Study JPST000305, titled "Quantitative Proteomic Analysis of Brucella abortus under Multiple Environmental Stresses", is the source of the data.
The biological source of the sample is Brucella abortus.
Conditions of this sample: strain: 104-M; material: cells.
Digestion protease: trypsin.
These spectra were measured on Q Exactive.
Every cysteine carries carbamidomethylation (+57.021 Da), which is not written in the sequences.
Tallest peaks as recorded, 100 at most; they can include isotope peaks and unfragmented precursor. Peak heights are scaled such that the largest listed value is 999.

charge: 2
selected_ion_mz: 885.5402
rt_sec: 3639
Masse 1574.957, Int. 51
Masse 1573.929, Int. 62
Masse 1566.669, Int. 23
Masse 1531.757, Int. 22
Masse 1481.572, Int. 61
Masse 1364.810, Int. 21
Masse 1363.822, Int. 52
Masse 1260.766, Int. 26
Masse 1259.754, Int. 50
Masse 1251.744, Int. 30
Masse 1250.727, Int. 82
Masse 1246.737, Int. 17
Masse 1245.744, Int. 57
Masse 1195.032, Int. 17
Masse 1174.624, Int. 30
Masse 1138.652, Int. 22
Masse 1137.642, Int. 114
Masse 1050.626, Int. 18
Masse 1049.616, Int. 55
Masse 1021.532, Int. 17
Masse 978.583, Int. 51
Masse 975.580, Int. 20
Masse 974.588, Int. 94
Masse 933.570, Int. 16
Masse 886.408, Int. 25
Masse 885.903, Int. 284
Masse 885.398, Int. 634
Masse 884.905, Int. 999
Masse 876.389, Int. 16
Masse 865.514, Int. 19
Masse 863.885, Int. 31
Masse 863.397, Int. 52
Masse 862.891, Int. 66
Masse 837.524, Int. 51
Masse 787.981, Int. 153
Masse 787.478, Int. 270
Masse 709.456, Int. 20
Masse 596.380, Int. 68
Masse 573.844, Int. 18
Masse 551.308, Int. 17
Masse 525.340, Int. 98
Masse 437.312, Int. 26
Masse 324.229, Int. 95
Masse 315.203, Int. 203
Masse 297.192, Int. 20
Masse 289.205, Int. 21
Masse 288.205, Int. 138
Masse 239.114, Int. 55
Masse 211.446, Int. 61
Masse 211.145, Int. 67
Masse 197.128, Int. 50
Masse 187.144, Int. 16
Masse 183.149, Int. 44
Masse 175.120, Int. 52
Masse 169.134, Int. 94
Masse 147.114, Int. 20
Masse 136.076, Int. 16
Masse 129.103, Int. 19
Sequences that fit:
1. PVPILLYHQIAPLPAK, 0.99
Modifications: none
Chemical formula: C87H140N20O19
Intensity explained: 38%
Bond coverage: 11 of 15
Species: Brucella abortus
Precursor neutral mass: 1769.066 Da
Order not shown by the fragments: P1-V2, P3-I4, P12-L13, P14-A15
Explained peaks: [(129.103, "y(1)-H2O"), (136.076, "imm. Y"), (147.114, "y(1)"), (169.134, "a(2)"), (183.149, "PI-CO internal"), (197.128, "b(2)"), (211.145, "PI internal"), (297.192, "y(3)-H2O"), (315.203, "y(3)"), (324.229, "PIL internal"), (437.312, "PILL internal"), (525.340, "y(5)"), (596.380, "y(6)"), (709.456, "y(7)"), (787.478, "y(14) 2+"), (787.981, "y(14) 2+ isotope"), (837.524, "y(8)"), (933.570, "b(8)"), (974.588, "y(9)"), (1137.642, "y(10)"), (1138.652, "y(10) isotope"), (1245.744, "b(11)"), (1250.727, "y(11)"), (1363.822, "y(12)"), (1573.929, "y(14)")]